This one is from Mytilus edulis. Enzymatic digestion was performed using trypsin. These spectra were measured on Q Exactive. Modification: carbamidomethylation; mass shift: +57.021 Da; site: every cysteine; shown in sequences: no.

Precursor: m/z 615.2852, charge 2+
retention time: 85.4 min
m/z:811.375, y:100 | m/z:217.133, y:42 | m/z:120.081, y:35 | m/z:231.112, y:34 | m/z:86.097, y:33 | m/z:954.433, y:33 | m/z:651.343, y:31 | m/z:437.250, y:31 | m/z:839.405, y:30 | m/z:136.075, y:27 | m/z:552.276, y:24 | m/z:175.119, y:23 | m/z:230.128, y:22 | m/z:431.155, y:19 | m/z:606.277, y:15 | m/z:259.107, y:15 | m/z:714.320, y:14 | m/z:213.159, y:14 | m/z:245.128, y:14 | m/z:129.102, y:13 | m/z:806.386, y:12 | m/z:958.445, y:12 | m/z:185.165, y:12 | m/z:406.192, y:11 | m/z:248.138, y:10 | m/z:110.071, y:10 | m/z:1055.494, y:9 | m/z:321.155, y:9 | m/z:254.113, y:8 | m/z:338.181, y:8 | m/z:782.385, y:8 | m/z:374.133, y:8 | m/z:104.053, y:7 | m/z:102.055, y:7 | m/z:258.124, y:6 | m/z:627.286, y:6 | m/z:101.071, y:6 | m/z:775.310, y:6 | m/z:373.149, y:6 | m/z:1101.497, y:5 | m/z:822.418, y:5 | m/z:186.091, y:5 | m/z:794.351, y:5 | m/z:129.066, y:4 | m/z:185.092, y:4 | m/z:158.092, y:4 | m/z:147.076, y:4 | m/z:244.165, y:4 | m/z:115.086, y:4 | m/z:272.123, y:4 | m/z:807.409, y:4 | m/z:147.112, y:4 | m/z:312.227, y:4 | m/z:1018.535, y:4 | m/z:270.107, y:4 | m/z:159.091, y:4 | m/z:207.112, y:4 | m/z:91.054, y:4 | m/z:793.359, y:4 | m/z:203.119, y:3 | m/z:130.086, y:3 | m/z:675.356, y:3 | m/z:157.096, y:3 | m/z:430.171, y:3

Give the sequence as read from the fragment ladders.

With a charge of 2+, the precursor at m/z 615.2852 amounts to 1228.556 Da as a neutral molecule.

y series read C-terminus first; origin at water plus a proton (19.018):
y1 175.119: +156.101 = R
y ion 627.286: +452.167 = an unread stretch
y ion 714.320: +87.034 = S
y ion 811.375: +97.055 = P
y ion 958.445: +147.070 = F
y ion 1055.494: +97.049 = P
Subtracting the last y ion from MH+: 174.07 = possibly S + S

The steps fix <gap 174.07>PFPS<gap 452.167>R, where a mass stands for residues that they leave open.

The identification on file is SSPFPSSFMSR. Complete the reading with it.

174.07 Da is SS, whose residues add up to 174.064.
452.167 Da is SFMS, whose residues add up to 452.173.
Calculated mass 1228.555 Da; observed 1228.556 Da.

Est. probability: 99%
Identified fragments: 104.05 is immonium M, 120.08 is immonium F, 147.08 is a2, 158.09 is y1-NH3, 175.12 is y1, 245.13 is y2-NH3, 254.11 is b3-H2O, 272.12 is b3, 406.19 is y7 2+, 606.28 is prec-H2O 2+, 627.29 is y5, 714.32 is y6, 793.36 is y7-H2O, 794.35 is y7-NH3, 811.38 is y7, 958.45 is y8, 1055.49 is y9